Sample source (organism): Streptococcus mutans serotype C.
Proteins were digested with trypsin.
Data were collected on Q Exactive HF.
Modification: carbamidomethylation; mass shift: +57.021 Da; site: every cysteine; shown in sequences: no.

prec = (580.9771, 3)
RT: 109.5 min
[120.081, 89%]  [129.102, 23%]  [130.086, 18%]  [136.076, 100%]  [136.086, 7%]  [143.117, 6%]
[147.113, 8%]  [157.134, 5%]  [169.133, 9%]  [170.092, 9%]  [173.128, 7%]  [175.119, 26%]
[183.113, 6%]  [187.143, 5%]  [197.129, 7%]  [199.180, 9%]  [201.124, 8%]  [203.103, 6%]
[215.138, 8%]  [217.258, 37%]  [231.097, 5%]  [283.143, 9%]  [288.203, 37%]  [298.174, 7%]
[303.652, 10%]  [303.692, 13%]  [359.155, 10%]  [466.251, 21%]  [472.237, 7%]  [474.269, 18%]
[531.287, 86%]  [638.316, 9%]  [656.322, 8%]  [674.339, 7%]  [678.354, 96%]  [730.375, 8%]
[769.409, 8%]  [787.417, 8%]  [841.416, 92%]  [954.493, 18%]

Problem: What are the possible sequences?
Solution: TTITEQLLYFGGEIR
Conf.: very high

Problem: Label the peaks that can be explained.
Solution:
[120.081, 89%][F immonium]  [129.102, 23%][?]  [130.086, 18%][?]  [136.076, 100%][Y immonium]  [136.086, 7%][?]  [143.117, 6%][?]
[147.113, 8%][?]  [157.134, 5%][?]  [169.133, 9%][?]  [170.092, 9%][?]  [173.128, 7%][?]  [175.119, 26%][y1]
[183.113, 6%][?]  [187.143, 5%][TI-CO internal]  [197.129, 7%][TI-H2O internal]  [199.180, 9%][?]  [201.124, 8%][?]  [203.103, 6%][b2]
[215.138, 8%][TI internal]  [217.258, 37%][?]  [231.097, 5%][TE internal]  [283.143, 9%][?]  [288.203, 37%][y2]  [298.174, 7%][b3-H2O]
[303.652, 10%][?]  [303.692, 13%][?]  [359.155, 10%][TEQ internal]  [466.251, 21%][?]  [472.237, 7%][ITEQ internal]  [474.269, 18%][y4]
[531.287, 86%][y5]  [638.316, 9%][?]  [656.322, 8%][b6-H2O]  [674.339, 7%][b6]  [678.354, 96%][y6]  [730.375, 8%][?]
[769.409, 8%][b7-H2O]  [787.417, 8%][b7]  [841.416, 92%][y7]  [954.493, 18%][y8]

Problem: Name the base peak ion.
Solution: m/z 136.076 is labelled Y immonium, which refers to the immonium ion of tyrosine.

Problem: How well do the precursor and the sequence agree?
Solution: Error in ppm: 0.0 (calculated m/z 580.9771).

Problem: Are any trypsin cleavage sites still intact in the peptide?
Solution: The peptide contains none.

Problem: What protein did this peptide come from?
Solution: Peptide chain release factor 3 (prfC, Q8DV91), residues 24 to 38.